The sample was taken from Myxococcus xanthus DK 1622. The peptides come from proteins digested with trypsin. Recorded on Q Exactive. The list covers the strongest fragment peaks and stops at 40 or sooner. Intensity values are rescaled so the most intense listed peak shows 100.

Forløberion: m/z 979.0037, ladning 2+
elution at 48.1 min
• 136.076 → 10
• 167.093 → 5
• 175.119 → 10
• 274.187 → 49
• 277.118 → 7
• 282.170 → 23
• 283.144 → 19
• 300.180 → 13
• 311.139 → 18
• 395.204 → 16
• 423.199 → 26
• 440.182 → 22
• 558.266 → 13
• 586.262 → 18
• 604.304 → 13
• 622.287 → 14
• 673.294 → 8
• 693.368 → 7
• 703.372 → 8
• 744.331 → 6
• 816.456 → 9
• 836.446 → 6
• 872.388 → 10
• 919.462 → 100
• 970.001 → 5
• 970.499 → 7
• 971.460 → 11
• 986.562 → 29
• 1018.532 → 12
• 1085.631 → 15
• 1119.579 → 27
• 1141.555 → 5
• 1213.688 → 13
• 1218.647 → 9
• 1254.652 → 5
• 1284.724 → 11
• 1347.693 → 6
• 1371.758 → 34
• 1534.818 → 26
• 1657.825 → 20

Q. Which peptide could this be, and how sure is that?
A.
* DLGHYSAQVGLLVSAGDVR	fairly confident

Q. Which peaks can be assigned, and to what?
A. 274.187 [y2]; 1371.758 [y14]; 986.562 [y10]; 423.199 [b4]; 1534.818 [y15]; 586.262 [b5]; 395.204 [a4]; 1085.631 [y11]; 1213.688 [y12]; 604.304 [y6]; 558.266 [a5]; 971.460 [b9]; 1284.724 [y13]; 136.076 [immonium Y]; 872.388 [b8]; 175.119 [y1]; 816.456 [y8]; 703.372 [y7]; 673.294 [b6]; 970.499 [parent-NH3++]; 744.331 [b7]; 836.446 [y16++]; 1254.652 [b12]; 970.001 [parent-H2O++]; 1141.555 [b11]

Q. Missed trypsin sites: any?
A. Count: 0.